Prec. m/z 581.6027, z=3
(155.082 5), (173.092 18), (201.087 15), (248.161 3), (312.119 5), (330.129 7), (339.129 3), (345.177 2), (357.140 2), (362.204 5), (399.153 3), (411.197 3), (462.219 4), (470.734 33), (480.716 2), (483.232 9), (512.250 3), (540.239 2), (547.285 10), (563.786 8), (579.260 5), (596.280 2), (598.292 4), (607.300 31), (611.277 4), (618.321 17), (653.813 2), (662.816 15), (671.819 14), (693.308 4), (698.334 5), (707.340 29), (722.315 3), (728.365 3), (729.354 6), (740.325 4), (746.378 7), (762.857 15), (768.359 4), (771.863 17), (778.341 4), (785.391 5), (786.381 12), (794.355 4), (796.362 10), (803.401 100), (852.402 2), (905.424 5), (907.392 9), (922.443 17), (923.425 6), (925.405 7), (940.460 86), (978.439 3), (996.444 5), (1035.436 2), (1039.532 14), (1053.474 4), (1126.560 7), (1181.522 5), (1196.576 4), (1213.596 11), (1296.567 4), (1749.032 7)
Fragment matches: 173.092 a2, 201.087 b2, 248.161 y2, 312.119 b3-H2O, 330.129 b3, 345.177 y3-NH3, 362.204 y3, 411.197 int SSVH, 462.219 y9-NH3^2, 470.734 y9^2, 547.285 y5, 563.786 y11^2, 598.292 y12-H2O^2, 607.300 y12^2, 618.321 y6, 662.816 y13-H2O^2, 671.819 y13^2, 698.334 y14-H2O^2, 707.340 y14^2, 728.365 y7-H2O, 729.354 y7-NH3, 746.378 y7, 762.857 y15-H2O^2, 771.863 y15^2, 785.391 y8-H2O, 786.381 y8-NH3, 803.401 y8, 922.443 y9-H2O, 940.460 y9, 1039.532 y10, 1126.560 y11, 1196.576 y12-NH3, 1213.596 y12
Matches:
#1 AEEAESSVHGQAGQNTK	near certain
Mods: none
Elemental formula: C69H111N23O30
Monoisotopic mass: 1741.7867 Da
Matched intensity: 80%
Bond coverage: 13 of 16
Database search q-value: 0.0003
Taxon: Mus musculus
Measured neutral mass: 1741.786 Da
Termini: one end was not made by the enzyme

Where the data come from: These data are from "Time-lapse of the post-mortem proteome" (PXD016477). Sample origin: Mus musculus. Conditions of this sample: strain: CBB6F1; material: mandible (dentary); genotype: wild type; treatment: post-mortem at 21 °C; time: 24 h post-mortem. Protein digestion was performed with trypsin. Measurements were performed with Q Exactive as the instrument.